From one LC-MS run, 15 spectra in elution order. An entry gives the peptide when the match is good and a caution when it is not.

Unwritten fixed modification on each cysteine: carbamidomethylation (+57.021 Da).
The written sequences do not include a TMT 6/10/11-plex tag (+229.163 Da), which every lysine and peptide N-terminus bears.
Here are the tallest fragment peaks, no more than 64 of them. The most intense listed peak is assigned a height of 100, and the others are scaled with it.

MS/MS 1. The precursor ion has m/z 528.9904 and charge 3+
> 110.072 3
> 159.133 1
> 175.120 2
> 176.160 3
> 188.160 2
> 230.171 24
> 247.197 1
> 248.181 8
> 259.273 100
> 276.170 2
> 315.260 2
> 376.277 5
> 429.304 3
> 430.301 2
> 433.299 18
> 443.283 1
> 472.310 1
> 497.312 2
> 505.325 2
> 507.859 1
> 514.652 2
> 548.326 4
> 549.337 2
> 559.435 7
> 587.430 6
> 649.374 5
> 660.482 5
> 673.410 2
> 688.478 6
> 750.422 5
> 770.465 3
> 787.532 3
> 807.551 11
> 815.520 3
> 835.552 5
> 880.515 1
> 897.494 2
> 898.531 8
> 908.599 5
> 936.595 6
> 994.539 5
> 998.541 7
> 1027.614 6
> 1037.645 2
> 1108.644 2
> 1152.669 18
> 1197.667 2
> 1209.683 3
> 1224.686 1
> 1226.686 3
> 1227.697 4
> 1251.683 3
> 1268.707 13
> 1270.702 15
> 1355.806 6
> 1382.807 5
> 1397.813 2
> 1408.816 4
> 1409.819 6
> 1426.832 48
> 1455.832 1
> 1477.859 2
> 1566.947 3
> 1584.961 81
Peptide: KTFTTN(+0.98)GK
Reliability: near certain
PTMs: deamidation on N6; Backbone bonds with an ion: 7 of 7; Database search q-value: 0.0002; Residues whose order the peaks leave open: none
Fragment ions: parent at 1584.96 | intact tag at 230.17 | b6 at 1152.67 | y2 at 433.30 | a3 at 807.55 | a1 at 559.44 | y7 at 998.54 | b1 at 587.43 | b4 at 936.60 | b2 at 688.48 | a4 at 908.60 | y1 at 376.28 | y4 at 649.37 | a2 at 660.48 | y5 at 750.42 | b3 at 835.55 | y3 at 548.33 | b7 at 1209.68 | b5 at 1037.65 | y6 at 897.49

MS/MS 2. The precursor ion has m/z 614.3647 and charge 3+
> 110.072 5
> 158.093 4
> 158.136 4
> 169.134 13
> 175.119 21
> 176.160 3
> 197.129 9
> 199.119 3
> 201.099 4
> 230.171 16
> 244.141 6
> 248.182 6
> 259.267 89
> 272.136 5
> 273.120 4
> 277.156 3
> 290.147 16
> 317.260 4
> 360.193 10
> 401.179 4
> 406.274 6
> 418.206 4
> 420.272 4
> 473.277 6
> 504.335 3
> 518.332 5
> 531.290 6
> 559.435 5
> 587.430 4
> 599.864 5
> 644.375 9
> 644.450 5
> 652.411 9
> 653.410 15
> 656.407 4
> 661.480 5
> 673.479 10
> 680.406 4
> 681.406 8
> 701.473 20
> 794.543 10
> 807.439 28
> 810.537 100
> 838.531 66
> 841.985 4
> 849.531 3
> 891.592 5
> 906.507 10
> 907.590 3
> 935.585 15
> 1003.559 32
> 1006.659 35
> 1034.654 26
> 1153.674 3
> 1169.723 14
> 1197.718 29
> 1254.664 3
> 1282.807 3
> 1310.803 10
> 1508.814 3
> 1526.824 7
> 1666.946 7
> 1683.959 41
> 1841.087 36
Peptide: KGGHPVYLIQN(+0.98)R
Reliability: near certain
PTMs: deamidation on N11; Backbone bonds with an ion: 11 of 11; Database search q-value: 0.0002; Residues whose order the peaks leave open: none
Fragment ions: a4 at 810.54 | b4 at 838.53 | parent at 1841.09 | a6 at 1006.66 | y8 at 1003.56 | b7 at 1197.72 | y6 at 807.44 | b6 at 1034.65 | y1 at 175.12 | b3 at 701.47 | intact tag at 230.17 | y2 at 290.15 | b5 at 935.59 | a7 at 1169.72 | a3 at 673.48 | internal PVY at 360.19 | y7 at 906.51 | b8 at 1310.80 | y5 at 644.38 | internal PVYL at 473.28 | y4 at 531.29 | y2-18 at 272.14 | Imm-H at 110.07 | a1 at 559.44 | b2 at 644.45 | y3 at 418.21 | y1-17 at 158.09 | b1 at 587.43 | y2-17 at 273.12 | y3-17 at 401.18 | a8 at 1282.81 | a5 at 907.59 | y11 at 1254.66

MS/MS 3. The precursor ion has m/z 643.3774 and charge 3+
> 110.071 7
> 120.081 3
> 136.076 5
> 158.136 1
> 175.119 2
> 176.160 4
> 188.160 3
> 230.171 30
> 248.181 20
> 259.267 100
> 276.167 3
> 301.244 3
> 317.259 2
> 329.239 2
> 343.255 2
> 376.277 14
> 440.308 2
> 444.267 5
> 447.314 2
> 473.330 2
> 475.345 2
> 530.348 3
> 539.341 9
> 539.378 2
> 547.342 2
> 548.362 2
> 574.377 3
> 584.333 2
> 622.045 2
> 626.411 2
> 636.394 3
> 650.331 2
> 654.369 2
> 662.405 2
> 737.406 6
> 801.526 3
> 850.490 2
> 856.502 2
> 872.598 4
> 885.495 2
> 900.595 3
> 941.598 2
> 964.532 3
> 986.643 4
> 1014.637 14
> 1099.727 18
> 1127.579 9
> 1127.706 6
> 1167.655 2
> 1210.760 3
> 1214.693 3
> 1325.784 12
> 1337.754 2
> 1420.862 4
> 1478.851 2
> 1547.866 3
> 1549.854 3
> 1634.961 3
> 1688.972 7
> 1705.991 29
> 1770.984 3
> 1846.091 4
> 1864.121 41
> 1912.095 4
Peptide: VDKVNIM(+15.99)N(+0.98)YK
Reliability: very likely
PTMs: oxidation on M7 and deamidation on N8; Backbone bonds with an ion: 8 of 9; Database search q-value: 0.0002; Residues whose order the peaks leave open: I6-M7
Fragment ions: intact tag at 230.17 | y1 at 376.28 | b5 at 1014.64 | b8-64 at 1325.78 | y2 at 539.34 | y4-64 at 737.41 | b2 at 444.27 | Imm-Y at 136.08 | a4 at 872.60 | y8-64 at 1420.86 | a5 at 986.64 | b3 at 801.53 | a1 at 301.24 | y6-64 at 964.53 | b7-64 at 1210.76 | b4 at 900.60 | parent-64^3 at 622.05 | y5-64 at 850.49 | b1 at 329.24 | y3 at 654.37

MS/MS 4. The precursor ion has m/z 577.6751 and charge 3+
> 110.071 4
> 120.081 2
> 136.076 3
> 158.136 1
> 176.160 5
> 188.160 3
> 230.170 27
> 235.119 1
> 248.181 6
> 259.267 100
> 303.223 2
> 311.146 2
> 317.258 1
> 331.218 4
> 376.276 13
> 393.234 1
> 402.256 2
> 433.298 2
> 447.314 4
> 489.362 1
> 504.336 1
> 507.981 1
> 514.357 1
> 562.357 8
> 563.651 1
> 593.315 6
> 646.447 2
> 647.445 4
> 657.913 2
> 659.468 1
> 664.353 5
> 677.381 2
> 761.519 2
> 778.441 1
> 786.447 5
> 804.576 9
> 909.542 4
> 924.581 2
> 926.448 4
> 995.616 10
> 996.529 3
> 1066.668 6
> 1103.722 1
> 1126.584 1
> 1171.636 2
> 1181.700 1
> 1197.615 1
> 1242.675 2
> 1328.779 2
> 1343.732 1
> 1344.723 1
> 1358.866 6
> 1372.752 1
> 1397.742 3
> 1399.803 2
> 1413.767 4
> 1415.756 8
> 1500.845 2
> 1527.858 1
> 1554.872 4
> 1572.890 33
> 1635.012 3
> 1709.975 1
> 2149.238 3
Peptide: TAFDFDKAK picked at isotope +1
Reliability: near certain
PTMs: only the fixed ones; Backbone bonds with an ion: 7 of 8; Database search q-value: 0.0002; Residues whose order the peaks leave open: F5-D6
Fragment ions: intact tag at 230.17 | y1 at 376.28 | y3 at 804.58 | y5 at 1066.67 | b4 at 664.35 | b6 at 926.45 | y2 at 447.31 | b1 at 331.22 | y8 at 1399.80 | b2 at 402.26 | a1 at 303.22 | Imm-F at 120.08 | y6 at 1181.70

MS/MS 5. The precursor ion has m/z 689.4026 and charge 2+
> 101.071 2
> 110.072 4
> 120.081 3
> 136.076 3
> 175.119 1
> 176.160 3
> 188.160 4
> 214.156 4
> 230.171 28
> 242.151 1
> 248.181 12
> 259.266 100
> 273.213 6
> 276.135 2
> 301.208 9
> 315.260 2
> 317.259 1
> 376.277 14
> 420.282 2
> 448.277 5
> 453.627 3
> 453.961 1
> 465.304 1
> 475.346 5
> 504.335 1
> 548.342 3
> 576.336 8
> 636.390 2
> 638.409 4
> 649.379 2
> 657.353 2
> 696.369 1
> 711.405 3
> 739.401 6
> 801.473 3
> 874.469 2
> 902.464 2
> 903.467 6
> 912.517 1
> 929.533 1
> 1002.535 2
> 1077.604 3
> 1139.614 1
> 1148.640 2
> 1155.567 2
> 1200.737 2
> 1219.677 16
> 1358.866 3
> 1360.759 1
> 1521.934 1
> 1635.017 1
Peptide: AFQYYVK picked at isotope +1
Reliability: near certain
PTMs: only the fixed ones; Backbone bonds with an ion: 6 of 6; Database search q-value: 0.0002; Residues whose order the peaks leave open: none
Fragment ions: intact tag at 230.17 | y1 at 376.28 | b1 at 301.21 | b3 at 576.34 | a1 at 273.21 | b5 isotope at 903.47 | b4 at 739.40 | b2 at 448.28 | y2 at 475.35 | y3 at 638.41 | y4 at 801.47 | Imm-Y at 136.08 | Imm-F at 120.08 | a4 at 711.41 | a3 at 548.34 | b5 at 902.46 | a5 at 874.47 | a2 at 420.28 | Imm-Q at 101.07 | y5 at 929.53

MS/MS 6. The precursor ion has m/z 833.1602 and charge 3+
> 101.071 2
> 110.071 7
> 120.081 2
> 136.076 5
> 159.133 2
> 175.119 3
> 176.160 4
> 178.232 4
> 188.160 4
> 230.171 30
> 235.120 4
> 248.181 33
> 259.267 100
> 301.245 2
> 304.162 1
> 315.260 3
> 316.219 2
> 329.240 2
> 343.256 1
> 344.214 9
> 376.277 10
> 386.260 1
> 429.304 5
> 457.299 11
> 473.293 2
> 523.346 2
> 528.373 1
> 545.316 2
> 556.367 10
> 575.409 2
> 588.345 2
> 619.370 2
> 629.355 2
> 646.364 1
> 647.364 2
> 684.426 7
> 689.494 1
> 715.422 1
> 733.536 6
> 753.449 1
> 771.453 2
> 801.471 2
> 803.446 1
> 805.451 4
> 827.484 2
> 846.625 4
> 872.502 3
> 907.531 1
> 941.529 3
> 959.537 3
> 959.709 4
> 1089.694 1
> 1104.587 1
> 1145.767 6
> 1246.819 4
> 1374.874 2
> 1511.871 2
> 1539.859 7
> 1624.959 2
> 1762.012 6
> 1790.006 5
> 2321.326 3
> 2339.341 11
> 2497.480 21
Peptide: NLVQSTSYQTGELIKK picked at isotope +1
Reliability: near certain
PTMs: only the fixed ones; Backbone bonds with an ion: 14 of 15; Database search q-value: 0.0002; Residues whose order the peaks leave open: G11-E12
Fragment ions: intact tag at 230.17 | b2 at 457.30 | b3 at 556.37 | y1 at 376.28 | b1 at 344.21 | b4 at 684.43 | y6 at 1145.77 | y2 at 733.54 | Imm-Y at 136.08 | a2 at 429.30 | y3 at 846.63 | y4 at 959.71 | y7 at 1246.82 | b7 at 959.54 | b7-18 at 941.53 | b6 at 872.50 | b5 at 771.45 | y10 at 1624.96 | y8 at 1374.87 | Imm-Q at 101.07 | a1 at 316.22 | b8-18 at 1104.59 | b5-18 at 753.45 | a3 at 528.37

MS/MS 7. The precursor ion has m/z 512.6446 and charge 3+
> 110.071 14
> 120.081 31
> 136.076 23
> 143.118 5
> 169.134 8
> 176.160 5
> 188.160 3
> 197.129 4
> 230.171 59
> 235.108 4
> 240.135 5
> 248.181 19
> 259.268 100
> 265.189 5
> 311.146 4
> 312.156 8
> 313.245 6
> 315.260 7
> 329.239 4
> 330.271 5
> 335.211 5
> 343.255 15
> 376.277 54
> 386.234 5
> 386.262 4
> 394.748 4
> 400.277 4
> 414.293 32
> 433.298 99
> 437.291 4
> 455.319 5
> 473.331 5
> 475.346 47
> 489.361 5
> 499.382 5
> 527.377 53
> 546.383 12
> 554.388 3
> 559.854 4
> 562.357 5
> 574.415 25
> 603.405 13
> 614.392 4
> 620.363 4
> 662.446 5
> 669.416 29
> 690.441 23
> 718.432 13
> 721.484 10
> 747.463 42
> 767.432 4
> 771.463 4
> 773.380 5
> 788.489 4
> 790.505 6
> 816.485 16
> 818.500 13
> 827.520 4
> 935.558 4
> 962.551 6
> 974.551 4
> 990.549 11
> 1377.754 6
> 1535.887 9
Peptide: IALYGAN(+0.98)GIGK
Reliability: near certain
PTMs: deamidation on N7; Backbone bonds with an ion: 10 of 10; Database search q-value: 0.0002; Residues whose order the peaks leave open: none
Fragment ions: y2 at 433.30 | intact tag at 230.17 | y1 at 376.28 | b3 at 527.38 | b5 at 747.46 | b2 at 414.29 | Imm-Y at 136.08 | b4 at 690.44 | b1 at 343.26 | b6 at 818.50 | y5 at 718.43 | y4 at 603.41 | y3 at 546.38 | b8 at 990.55 | a1 at 315.26 | a8 at 962.55 | a6 at 790.51 | a3 at 499.38 | a4 at 662.45

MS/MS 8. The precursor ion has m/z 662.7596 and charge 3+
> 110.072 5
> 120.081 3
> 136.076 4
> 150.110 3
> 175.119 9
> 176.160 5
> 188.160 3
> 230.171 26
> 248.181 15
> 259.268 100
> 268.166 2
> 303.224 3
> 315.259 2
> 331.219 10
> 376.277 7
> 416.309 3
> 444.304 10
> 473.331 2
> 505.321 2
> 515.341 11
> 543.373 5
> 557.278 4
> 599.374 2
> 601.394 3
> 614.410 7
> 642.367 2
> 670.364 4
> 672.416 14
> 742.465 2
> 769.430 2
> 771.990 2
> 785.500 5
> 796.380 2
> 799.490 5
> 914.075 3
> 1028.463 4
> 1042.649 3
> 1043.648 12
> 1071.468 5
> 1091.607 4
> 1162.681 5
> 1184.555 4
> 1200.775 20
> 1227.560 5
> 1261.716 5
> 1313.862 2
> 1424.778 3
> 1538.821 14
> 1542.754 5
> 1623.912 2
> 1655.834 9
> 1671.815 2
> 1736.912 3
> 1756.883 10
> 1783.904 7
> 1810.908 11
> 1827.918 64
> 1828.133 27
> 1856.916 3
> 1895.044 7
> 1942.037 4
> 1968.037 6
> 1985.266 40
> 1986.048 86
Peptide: TIVEIPAGKLEK picked at isotope +1
Reliability: very likely
PTMs: only the fixed ones; Backbone bonds with an ion: 7 of 11; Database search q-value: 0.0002; Residues whose order the peaks leave open: P6-L10
Fragment ions: parent at 1985.27 | intact tag at 230.17 | y7 at 1200.78 | b4 at 672.42 | b2 at 444.30 | b1 at 331.22 | y1 at 376.28 | b3 at 543.37 | b5 at 785.50 | a1 at 303.22 | a2 at 416.31 | y2 at 505.32 | y8 at 1313.86

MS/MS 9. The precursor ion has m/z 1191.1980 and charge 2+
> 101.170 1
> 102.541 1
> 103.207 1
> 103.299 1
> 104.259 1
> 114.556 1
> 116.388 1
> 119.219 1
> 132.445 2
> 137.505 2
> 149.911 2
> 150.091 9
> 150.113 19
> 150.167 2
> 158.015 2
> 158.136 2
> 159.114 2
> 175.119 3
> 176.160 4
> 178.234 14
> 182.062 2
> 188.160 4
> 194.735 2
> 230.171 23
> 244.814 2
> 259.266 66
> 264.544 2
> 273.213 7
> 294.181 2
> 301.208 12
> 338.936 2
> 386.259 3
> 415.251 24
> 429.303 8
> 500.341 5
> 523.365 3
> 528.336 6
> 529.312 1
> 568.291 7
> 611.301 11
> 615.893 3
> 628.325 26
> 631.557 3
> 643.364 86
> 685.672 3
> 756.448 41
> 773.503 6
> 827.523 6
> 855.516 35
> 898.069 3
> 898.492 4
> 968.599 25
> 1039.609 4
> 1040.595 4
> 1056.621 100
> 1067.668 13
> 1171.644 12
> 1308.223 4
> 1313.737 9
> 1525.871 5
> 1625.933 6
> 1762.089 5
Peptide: ANLDLVLVAAN(+0.98)AKPPVCR picked at isotope +1
Reliability: very likely
PTMs: deamidation on N11; Backbone bonds with an ion: 12 of 17; Residues whose order the peaks leave open: A12-K13, P14-C17
Fragment ions: y7 at 1056.62 | b4 at 643.36 | b5 at 756.45 | b6 at 855.52 | y5 at 628.33 | b7 at 968.60 | b2 at 415.25 | intact tag at 230.17 | b8 at 1067.67 | y8 at 1171.64 | b1 at 301.21 | y5-17 at 611.30 | internal AK at 429.30 | a1 at 273.21 | a6 at 827.52 | b3 at 528.34 | y12 at 1525.87 | a3 at 500.34 | y17^2 at 1040.60 | y1 at 175.12 | internal PPV at 294.18

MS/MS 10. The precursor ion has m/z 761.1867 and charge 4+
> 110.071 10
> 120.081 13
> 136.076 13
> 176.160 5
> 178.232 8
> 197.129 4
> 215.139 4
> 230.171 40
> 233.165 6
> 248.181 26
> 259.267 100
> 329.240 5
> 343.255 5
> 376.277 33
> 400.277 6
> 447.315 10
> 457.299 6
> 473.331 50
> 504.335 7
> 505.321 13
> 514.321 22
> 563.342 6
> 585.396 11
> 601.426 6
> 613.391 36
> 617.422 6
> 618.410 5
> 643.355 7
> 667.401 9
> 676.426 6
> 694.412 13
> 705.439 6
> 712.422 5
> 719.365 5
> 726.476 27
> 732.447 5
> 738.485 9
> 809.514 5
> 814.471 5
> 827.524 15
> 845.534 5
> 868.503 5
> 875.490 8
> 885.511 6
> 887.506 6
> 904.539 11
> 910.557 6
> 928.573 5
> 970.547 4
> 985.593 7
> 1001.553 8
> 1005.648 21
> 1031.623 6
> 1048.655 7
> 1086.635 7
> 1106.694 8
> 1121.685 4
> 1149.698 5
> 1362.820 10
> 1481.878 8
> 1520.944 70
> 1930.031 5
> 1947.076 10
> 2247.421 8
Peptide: LGNPTYVATNKNNTILYSIEK picked at isotope +1
Reliability: likely
Alternative assignments: LGNPTYVATNKNN(+0.98)TILYSIEK [long shot]; LGNPTYVATN(+0.98)KNNTILYSIEK [long shot]; LGNPTYVATNKN(+0.98)NTILYSIEK [long shot]
Fragment ions for the first candidate: intact tag at 230.17 | y1 at 376.28 | b3 at 514.32 | Imm-Y at 136.08 | y2 at 505.32 | b5-18 at 694.41 | b14 at 1947.08 | b6 at 875.49 | y4 at 705.44 | b2 at 400.28 | b1 at 343.26 | y3 at 618.41 | y5 at 868.50 | b5 at 712.42

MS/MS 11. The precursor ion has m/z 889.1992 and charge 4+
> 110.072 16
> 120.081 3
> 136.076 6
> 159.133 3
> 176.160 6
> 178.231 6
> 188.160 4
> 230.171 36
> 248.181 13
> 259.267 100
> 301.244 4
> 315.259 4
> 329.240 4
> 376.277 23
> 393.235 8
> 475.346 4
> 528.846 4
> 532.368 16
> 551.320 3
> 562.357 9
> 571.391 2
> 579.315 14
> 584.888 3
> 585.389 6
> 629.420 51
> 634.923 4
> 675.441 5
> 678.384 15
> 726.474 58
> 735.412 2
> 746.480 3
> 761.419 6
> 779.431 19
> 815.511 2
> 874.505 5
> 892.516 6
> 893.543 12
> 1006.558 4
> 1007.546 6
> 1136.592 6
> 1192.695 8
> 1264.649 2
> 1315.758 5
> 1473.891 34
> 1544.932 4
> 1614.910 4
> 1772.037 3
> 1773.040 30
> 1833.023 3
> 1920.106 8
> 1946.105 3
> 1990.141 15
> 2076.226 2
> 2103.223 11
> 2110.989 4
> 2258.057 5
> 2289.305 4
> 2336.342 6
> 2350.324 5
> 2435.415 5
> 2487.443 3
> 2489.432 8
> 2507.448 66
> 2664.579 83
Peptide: YWVTLN(+0.98)EQNYNFNHGFITAM(+15.99)HPPGVK picked at isotope +1
Reliability: very likely
PTMs: deamidation on N6 and oxidation on M20; Backbone bonds with an ion: 15 of 25; Residues whose order the peaks leave open: N9-G15, I17-H21
Fragment ions: y5 at 726.47 | y4 at 629.42 | intact tag at 230.17 | y1 at 376.28 | b4 at 779.43 | Imm-H at 110.07 | y3 at 532.37 | b3 at 678.38 | b2 at 579.32 | b1 at 393.24 | b4-18 at 761.42 | b6 at 1007.55 | b5 at 892.52 | Imm-Y at 136.08 | b7 at 1136.59 | b16 at 2258.06 | b5-18 at 874.51 | y2 at 475.35 | b15 at 2110.99 | a2 at 551.32 | Imm-F at 120.08 | b8 at 1264.65

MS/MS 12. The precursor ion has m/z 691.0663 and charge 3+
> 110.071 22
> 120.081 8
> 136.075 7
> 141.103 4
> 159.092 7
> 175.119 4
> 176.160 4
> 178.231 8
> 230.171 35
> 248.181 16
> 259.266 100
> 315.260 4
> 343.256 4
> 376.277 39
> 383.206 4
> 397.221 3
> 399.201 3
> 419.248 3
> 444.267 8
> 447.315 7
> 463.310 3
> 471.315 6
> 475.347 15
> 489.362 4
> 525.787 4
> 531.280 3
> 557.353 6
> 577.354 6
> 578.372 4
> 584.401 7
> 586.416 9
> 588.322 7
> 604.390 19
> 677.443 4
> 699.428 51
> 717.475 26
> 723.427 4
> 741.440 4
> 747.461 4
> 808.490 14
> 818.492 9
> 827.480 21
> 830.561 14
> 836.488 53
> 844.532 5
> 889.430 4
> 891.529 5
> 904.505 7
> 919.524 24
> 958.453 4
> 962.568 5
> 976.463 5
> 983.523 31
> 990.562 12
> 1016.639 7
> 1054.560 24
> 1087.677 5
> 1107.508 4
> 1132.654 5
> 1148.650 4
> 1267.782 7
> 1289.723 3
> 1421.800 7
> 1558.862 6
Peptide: IAGIN(+0.98)HM(+15.99)AWLLEVK picked at isotope +1
Reliability: very likely
PTMs: deamidation on N5 and oxidation on M7; Backbone bonds with an ion: 12 of 13; Residues whose order the peaks leave open: A2-G3
Fragment ions: b6 at 836.49 | b5 at 699.43 | y1 at 376.28 | intact tag at 230.17 | b7 at 983.52 | y4 at 717.48 | b7-64 at 919.52 | b8 at 1054.56 | Imm-H at 110.07 | y3 at 604.39 | y2 at 475.35 | y5 at 830.56 | a6 at 808.49 | b8-64 at 990.56 | y6 at 1016.64 | Imm-W at 159.09 | b4 at 584.40 | b3 at 471.32 | y7 at 1087.68 | a1 at 315.26 | b1 at 343.26 | b10-64 at 1289.72

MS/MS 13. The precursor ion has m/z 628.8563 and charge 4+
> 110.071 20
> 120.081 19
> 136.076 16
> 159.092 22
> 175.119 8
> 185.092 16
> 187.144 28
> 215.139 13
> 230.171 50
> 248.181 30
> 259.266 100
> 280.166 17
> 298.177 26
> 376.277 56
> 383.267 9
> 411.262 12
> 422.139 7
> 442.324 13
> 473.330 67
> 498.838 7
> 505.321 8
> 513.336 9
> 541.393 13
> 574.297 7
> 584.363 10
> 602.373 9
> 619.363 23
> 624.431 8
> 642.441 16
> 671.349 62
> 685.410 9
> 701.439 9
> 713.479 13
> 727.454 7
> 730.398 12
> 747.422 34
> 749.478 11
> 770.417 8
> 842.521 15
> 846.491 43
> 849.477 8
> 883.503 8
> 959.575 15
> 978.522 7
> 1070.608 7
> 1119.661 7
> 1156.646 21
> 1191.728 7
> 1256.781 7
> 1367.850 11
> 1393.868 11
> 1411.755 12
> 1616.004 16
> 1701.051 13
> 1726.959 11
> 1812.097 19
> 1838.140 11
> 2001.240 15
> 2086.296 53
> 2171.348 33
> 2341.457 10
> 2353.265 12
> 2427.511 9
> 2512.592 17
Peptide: VLVTAEQGEWVSVIVPSQPSR picked at isotope +2
Reliability: near certain
PTMs: only the fixed ones; Backbone bonds with an ion: 11 of 20; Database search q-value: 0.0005; Residues whose order the peaks leave open: V1-L2, Q7-E9, W10-V13, S17-S20
Fragment ions: y6 at 671.35 | intact tag at 230.17 | Imm-W at 159.09 | b9 at 1156.65 | b4 at 642.44 | b6 at 842.52 | b5 at 713.48 | b2 at 442.32 | b3 at 541.39 | y8 at 883.50 | y1 at 175.12 | y7 at 770.42 | b4-18 at 624.43 | y5 at 574.30

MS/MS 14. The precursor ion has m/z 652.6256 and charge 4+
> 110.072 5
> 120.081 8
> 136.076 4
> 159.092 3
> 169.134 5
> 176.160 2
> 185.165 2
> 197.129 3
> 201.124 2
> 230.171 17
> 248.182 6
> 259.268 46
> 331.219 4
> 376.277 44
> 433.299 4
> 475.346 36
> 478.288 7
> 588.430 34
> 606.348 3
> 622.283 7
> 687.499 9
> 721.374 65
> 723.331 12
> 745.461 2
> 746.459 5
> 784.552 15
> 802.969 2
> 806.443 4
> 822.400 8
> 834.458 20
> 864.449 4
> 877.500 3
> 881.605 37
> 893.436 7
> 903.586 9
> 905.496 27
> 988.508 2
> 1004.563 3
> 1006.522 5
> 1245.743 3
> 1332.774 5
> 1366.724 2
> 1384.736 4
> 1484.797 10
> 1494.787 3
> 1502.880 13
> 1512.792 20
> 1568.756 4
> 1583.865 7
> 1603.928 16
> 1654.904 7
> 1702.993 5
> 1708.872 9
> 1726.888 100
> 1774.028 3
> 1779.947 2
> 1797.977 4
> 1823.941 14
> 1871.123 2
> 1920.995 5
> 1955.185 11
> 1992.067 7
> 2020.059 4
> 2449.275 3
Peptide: TFQDLAVTGLSQVDPPVLVK + a sodium ion in place of a proton (+21.982 Da) (site open)
Reliability: very likely
Fragment ions: b14 at 1726.89 | b4 at 721.37 | y1 at 376.28 | y6 at 881.61 | y2 at 475.35 | y3 at 588.43 | b6 at 905.50 | b5 at 834.46 | intact tag at 230.17 | y13 at 1603.93 | y5 at 784.55 | b15 at 1823.94 | y12 at 1502.88 | b14-18 at 1708.87 | y4 at 687.50 | Imm-F at 120.08 | b2 at 478.29 | a17 at 1992.07 | y10 at 1332.77 | b16 at 1921.00 | y14 at 1702.99 | internal PV-28 at 169.13 | b17 at 2020.06 | b1 at 331.22 | internal PV at 197.13 | b3 at 606.35 | y15 at 1774.03 | b7 at 1004.56 | y9 at 1245.74 | a6 at 877.50 | internal VT at 201.12

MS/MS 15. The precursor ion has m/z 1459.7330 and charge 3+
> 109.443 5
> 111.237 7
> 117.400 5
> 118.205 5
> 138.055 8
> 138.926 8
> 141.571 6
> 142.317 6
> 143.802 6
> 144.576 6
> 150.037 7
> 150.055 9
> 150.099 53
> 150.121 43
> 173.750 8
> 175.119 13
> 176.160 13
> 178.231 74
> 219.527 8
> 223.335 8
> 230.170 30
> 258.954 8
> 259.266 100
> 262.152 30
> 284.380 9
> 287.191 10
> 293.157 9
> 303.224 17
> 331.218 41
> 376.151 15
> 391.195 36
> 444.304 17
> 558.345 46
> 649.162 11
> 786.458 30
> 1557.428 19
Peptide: TINIDTGCVFGNQLTGFRFPEIETVSVPSSLPYDESR picked at isotope +2
Reliability: toss-up
Fragment ions: b3 at 558.35 | b1 at 331.22 | y3 at 391.20 | y2 at 262.15 | b5 at 786.46 | intact tag at 230.17 | a1 at 303.22 | b2 at 444.30 | internal PYD at 376.15 | y1 at 175.12

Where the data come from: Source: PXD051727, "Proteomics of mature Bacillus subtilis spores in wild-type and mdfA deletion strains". The sample was taken from Bacillus subtilis PY79. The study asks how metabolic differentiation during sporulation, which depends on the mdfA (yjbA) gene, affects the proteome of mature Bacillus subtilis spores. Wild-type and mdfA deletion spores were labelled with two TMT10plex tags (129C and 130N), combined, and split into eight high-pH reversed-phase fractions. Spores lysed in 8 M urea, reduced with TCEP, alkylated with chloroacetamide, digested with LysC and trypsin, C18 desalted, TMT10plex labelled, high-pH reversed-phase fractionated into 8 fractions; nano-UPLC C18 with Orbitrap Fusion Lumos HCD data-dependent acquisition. Sample conditions: strain: PY79; material: mature spores; extract: high pH reversed-phase peptide fraction; fraction: 6. Enzyme used for proteolysis: trypsin.